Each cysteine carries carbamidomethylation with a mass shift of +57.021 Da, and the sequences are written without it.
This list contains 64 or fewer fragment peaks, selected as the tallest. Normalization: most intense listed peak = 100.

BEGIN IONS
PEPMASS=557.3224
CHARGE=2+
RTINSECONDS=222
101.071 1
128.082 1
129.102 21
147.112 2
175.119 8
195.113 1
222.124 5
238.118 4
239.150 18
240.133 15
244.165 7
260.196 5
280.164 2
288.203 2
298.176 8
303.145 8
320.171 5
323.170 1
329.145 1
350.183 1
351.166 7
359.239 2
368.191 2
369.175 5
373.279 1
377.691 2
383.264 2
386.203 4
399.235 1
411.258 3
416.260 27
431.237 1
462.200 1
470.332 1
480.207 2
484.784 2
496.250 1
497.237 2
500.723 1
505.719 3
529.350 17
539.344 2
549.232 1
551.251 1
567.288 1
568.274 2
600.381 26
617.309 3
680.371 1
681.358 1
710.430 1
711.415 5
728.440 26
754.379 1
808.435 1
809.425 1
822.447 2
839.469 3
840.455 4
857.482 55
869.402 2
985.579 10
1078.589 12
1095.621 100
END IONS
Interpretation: QKEQAIGAIR [0.80] or QKEQALGAIR [0.20]
Leucine and isoleucine cannot be told apart here.
Precursor neutral mass: 1112.630 Da
What each peak is for the leading candidate:
101.071	a1
175.119	y1
239.150	b2-H2O
240.133	b2-NH3
288.203	y2
329.145	int EQA
359.239	y3
368.191	b3-H2O
369.175	b3-NH3
386.203	b3
399.235	y4-NH3
416.260	y4
484.784	y9-NH3^2
496.250	b4-H2O
497.237	b4-NH3
529.350	y5
567.288	b5-H2O
568.274	b5-NH3
600.381	y6
680.371	b6-H2O
681.358	b6-NH3
711.415	y7-NH3
728.440	y7
808.435	b8-H2O
839.469	y8-H2O
840.455	y8-NH3
857.482	y8
985.579	y9

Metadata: The sample was digested using trypsin. The experiment used Orbitrap Fusion Lumos as its mass spectrometer.